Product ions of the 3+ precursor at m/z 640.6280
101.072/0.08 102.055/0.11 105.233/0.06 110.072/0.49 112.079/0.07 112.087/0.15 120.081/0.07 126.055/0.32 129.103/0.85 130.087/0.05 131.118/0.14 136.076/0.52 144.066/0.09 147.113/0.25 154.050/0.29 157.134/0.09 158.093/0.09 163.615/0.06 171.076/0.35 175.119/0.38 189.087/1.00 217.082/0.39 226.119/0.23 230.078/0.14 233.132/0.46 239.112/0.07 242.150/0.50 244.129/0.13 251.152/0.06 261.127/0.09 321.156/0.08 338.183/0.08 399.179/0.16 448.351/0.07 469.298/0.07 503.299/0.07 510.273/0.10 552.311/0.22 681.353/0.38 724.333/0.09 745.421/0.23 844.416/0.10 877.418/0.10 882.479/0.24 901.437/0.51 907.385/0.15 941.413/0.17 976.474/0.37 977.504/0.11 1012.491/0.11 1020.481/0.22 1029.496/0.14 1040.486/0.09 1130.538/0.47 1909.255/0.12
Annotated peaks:
| m/z | ion |
|---|---|
| 175.119 | y1 +R |
| 338.183 | y2 +Y |
| 552.311 | y4 +TL |
| 681.353 | y5 +E |
| 844.416 | y6 +Y |
| 901.437 | y7 +G |
| 1029.496 | y8 +Q |
| 1130.538 | y9 +T |
| 217.082 | b2 +SE |
| 158.093 | y1-NH3 |
| 321.156 | y2-NH3 |
| 189.087 | a2 |
| 101.072 | Imm-Q |
| 102.055 | Imm-E |
| 112.087 | Imm-R-NH3 |
| 136.076 | Imm-Y |
Best match: SENDTDKTQGYETLYR
ID confidence: 99%
Elemental formula: C80H122N22O33 | Error: +4.0 ppm | Share of listed intensity explained: 39% | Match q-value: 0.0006

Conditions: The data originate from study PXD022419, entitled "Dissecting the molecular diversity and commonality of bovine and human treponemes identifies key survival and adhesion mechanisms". Cell pellets lysed in SDS/DTT with heating and sonication, FASP digestion with trypsin, desalted; nanoLC on a 50 cm C18 column with a 90 min gradient; Q Exactive data-dependent top-10 HCD. Conditions of this sample: organism: Treponema pedis; material: cell pellet. Protease: trypsin. Instrument for these spectra: Q Exactive.